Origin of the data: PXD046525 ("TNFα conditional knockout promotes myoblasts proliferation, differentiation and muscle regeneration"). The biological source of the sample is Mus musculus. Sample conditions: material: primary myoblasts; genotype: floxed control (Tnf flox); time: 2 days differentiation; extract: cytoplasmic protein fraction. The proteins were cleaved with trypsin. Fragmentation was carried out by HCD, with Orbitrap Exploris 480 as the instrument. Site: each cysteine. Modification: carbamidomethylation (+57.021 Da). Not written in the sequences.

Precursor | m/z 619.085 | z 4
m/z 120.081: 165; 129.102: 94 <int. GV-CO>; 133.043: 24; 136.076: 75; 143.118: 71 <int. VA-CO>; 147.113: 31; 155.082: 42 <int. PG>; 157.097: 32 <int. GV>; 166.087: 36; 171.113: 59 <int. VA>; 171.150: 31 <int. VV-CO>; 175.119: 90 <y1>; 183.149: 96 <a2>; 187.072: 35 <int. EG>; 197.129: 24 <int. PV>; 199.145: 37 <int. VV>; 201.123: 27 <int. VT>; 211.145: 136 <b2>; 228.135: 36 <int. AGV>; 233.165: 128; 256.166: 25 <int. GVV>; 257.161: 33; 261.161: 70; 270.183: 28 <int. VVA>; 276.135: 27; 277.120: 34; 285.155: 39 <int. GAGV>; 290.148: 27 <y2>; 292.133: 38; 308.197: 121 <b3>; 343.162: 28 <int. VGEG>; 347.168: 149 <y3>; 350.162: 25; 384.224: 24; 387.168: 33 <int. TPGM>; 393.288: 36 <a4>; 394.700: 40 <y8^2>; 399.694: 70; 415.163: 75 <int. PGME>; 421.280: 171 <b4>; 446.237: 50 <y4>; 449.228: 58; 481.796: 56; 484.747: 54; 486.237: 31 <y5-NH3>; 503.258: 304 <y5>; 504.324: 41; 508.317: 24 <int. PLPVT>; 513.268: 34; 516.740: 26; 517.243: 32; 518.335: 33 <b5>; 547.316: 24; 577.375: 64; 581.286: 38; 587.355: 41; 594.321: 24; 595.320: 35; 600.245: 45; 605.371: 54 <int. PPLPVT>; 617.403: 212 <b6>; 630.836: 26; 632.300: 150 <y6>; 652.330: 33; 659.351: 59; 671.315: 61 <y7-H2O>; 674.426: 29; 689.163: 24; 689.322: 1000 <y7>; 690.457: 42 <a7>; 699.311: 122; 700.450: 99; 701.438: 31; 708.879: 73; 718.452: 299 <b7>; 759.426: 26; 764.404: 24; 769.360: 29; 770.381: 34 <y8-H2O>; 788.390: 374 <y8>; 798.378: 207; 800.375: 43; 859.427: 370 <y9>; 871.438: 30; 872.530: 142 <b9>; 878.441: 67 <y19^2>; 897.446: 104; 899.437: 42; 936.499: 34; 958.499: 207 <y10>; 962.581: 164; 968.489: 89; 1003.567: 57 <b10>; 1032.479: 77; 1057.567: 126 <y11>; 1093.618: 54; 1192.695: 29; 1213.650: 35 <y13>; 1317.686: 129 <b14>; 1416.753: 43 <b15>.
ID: LPPLPVTPGMEGAGVVVAVGEGVGDR
Match probability: 98%
Mods: none; Formula: C109H181N29O34S; Matched intensity: 66%; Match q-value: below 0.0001; Protein match: Synaptic vesicle membrane protein VAT-1 homolog (Vat1, Q62465); Protein positions: 116-141; Protein's organism: Mus musculus; Neutral mass: 2472.311 Da; Order taken from the database: L1-P2, P8-G9, E11-A13
Likely also present: IFEFQVMPQLLNHLK, charge 3, m/z 619.68; its peaks: y1 147.113, b2 261.161, b6 764.404, y8 962.581, y9 1093.618, y10 1192.695